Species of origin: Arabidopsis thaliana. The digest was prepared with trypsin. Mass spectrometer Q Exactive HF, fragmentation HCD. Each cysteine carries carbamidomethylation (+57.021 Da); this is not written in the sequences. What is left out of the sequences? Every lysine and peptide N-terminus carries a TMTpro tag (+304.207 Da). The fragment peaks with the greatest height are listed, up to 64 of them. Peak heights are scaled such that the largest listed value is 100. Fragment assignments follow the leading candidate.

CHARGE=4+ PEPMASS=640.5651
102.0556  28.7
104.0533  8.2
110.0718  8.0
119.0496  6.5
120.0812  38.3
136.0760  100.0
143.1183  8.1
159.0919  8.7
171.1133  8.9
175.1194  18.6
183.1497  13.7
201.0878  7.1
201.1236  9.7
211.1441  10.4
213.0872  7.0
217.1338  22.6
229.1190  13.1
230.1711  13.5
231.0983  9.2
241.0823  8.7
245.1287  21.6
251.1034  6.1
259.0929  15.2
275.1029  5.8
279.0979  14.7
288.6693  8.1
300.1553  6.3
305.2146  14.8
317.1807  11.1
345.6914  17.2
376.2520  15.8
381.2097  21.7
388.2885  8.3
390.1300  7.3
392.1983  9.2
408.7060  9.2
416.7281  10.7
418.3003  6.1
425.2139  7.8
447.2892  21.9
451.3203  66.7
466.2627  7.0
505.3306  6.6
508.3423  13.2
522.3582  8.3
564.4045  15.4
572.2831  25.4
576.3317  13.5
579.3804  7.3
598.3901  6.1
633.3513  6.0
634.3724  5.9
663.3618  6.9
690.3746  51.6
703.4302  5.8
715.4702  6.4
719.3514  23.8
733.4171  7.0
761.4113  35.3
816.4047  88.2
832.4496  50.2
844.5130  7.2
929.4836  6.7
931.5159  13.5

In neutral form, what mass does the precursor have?
With 1.00728 as the proton mass, (m/z − 1.00728) × 4 = 2558.231 Da.

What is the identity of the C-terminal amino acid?
R, arginine.

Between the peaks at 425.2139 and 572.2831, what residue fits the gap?
The difference is 147.0692, which corresponds to phenylalanine (F), residue mass 147.0684.

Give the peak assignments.
| m/z | ion |
|---|---|
| 175.1194 | y1 |
| 425.2139 | y3 |
| 572.2831 | y4 |
| 719.3514 | y5 |
| 816.4047 | y6 |
| 408.7060 | y6^2 |
| 929.4836 | y7 |
| 376.2520 | b1 |
| 447.2892 | b2 |
| 576.3317 | b3 |
| 633.3513 | b4 |
| 690.3746 | b5 |
| 761.4113 | b6 |
| 832.4496 | b7 |
| 931.5159 | b8 |
| 733.4171 | a6 |
| 143.1183 | internal-AV-28 |
| 171.1133 | internal-AV |
| 183.1497 | internal-LP-28 |
| 201.0878 | internal-AE |
| 201.1236 | internal-VE-28 |
| 211.1441 | internal-LP |
| 217.1338 | internal-PF-28 |
| 229.1190 | internal-VE |
| 231.0983 | internal-EE-28 |
| 241.0823 | internal-EE-18 |
| 245.1287 | internal-PF |
| 251.1034 | internal-YS |
| 259.0929 | internal-EE |
| 279.0979 | internal-YD |
| 300.1553 | internal-AVE |
| 392.1983 | internal-PFF |
| 102.0556 | E immonium |
| 120.0812 | F immonium |
| 136.0760 | Y immonium |
| 305.2146 | whole tag |

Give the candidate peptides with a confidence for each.
AAEGGAAVEEYDYLPFFYSR [99%]

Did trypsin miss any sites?
No.

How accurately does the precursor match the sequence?
Theoretical m/z 640.5645; mass error +0.9 ppm.

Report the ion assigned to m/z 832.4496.
m/z 832.4496 represents b7, namely the first 7 residues (AAEGGAA), charge 1+.

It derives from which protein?
Monodehydroascorbate reductase 1, peroxisomal (MDAR1, Q9LFA3), residues 331 to 350 (other genes whose proteins hold it: 1).